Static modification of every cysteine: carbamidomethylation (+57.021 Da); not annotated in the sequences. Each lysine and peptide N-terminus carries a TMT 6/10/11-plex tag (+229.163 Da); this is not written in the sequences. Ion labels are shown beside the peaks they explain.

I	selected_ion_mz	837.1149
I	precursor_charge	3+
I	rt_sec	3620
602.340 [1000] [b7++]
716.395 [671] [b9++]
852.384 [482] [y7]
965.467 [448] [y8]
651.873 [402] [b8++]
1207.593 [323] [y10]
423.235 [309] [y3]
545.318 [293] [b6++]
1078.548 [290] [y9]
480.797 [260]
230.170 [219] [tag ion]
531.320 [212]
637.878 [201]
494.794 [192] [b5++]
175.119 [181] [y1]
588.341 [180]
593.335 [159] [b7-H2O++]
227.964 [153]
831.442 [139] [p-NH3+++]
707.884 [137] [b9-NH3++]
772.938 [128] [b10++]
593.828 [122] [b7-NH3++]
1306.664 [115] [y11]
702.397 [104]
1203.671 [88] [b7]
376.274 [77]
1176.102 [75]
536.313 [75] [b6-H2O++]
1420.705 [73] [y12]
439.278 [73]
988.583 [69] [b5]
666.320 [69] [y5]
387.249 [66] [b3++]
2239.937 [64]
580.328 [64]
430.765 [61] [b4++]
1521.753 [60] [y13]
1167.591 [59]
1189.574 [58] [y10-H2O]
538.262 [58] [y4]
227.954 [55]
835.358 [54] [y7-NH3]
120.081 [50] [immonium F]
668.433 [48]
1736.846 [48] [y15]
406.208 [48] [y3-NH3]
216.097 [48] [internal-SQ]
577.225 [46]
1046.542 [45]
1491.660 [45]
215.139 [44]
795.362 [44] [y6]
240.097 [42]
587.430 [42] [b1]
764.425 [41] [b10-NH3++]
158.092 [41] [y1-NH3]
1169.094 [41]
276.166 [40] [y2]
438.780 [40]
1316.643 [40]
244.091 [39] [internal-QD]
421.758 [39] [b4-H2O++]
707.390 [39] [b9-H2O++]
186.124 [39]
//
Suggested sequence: KGESQTNVEIIGEQDFTR, confident, 99%
PTMs: only the fixed ones | Elemental formula: C102[13C]8H179N27[15N]2O37 | Theoretical neutral mass: 2508.3226 Da | Mass error: +0.1 ppm | Share of listed intensity explained: 77% | Backbone bonds with an ion: 16 of 17 | Stretches of unproven order: G2-E3

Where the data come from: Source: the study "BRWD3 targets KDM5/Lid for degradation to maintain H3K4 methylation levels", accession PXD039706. The analysed material came from Drosophila melanogaster. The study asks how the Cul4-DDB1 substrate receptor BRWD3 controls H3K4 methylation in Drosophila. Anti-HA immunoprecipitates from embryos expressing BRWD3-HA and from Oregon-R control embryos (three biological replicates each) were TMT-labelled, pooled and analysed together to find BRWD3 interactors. Enzymatic digestion was performed using trypsin. The instrument was Orbitrap Fusion, and the fragmentation method was HCD.